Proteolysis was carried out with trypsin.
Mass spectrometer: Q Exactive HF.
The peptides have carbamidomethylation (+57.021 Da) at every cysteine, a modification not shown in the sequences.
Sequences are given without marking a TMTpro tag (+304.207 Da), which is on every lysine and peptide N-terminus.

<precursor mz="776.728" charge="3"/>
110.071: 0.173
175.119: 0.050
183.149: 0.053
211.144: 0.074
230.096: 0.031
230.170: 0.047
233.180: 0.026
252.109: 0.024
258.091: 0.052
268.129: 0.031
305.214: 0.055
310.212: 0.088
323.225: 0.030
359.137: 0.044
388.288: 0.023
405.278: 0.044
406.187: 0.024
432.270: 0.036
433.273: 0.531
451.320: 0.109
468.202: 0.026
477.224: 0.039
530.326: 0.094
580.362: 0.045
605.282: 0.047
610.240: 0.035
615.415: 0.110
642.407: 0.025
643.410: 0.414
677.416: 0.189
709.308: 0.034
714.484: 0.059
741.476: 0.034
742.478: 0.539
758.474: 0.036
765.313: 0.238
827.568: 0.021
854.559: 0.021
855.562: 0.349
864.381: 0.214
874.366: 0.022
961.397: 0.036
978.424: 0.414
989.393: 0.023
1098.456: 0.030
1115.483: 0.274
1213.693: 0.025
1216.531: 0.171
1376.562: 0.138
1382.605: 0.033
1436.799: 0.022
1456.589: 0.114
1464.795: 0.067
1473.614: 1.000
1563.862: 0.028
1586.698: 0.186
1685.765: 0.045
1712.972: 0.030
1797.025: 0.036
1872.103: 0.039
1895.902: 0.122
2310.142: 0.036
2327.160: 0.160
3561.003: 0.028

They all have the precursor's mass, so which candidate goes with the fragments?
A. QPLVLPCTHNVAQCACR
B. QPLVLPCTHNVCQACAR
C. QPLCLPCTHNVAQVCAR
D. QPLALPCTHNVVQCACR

Option B: QPLVLPCTHNVCQACAR. The counts of b and y ions that match are 20 for A, 22 for B, 7 for C and 7 for D.

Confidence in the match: secure
Assigned peaks: 175.119 [y1], 406.187 [y3], 477.224 [y4], 605.282 [y5], 765.313 [y6], 864.381 [y7], 978.424 [y8], 1115.483 [y9], 1216.531 [y10], 1376.562 [y11], 1473.614 [y12], 1586.698 [y13], 1685.765 [y14], 1895.902 [y16], 433.273 [b1], 530.326 [b2], 643.410 [b3], 742.478 [b4], 855.562 [b5], 1213.693 [b8], 1464.795 [b10], 1563.862 [b11], 961.397 [y8-NH3], 1098.456 [y9-NH3], 1456.589 [y12-NH3], 405.278 [a1], 615.415 [a3], 714.484 [a4], 827.568 [a5], 1436.799 [a10], 183.149 [int PL-CO], 211.144 [int PL], 230.096 [int PC-CO], 252.109 [int HN], 258.091 [int PC], 310.212 [int PLV], 359.137 [int PCT], 610.240 [int PCTHN], 709.308 [int PCTHNV], 110.071 [imm. H], 305.214 [intact tag]